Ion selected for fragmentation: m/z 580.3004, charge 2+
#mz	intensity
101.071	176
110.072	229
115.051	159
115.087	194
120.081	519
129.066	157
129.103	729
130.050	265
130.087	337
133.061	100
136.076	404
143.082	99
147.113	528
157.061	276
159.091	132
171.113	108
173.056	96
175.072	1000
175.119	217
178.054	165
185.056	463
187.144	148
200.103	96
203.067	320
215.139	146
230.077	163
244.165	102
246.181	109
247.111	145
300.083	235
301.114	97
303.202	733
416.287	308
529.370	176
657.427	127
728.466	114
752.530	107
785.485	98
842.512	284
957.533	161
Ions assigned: 147.113 is y1 +K, 246.181 is y2 +V, 303.202 is y3 +G, 416.287 is y4 +I, 529.370 is y5 +L, 657.427 is y6 +Q, 728.466 is y7 +A, 785.485 is y8 +G, 842.512 is y9 +G, 957.533 is y10 +D, 203.067 is b2 +DS, 129.103 is y1-H2O, 130.087 is y1-NH3, 185.056 is b2-H2O, 300.083 is b3-H2O, 175.072 is a2, 115.051 is internal-GG, 129.066 is internal-GA, 171.113 is internal-IG, 173.056 is internal-DG, 200.103 is internal-AQ, 230.077 is internal-DGG, 301.114 is internal-DGGA, 101.071 is immonium Q
Ranking: {"DSDGGAQLIGVK": 0.99}
PTMs: none
Elemental formula: C48H82N14O19
Calculated mass: 1158.5881 Da
Matched intensity: 68%
Cleavages seen: 10 of 11
Specificity: one end was not made by the enzyme
Order taken from the database: D1-S2

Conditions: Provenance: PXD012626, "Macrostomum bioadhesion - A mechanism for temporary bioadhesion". Sampled organism(s): Macrostomum lignano. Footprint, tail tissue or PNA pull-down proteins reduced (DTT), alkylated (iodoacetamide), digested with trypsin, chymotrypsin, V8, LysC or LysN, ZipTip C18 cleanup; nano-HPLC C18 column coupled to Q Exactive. Sample details: strain: DV1. Proteins were proteolysed with trypsin. Measured on Q Exactive (HCD).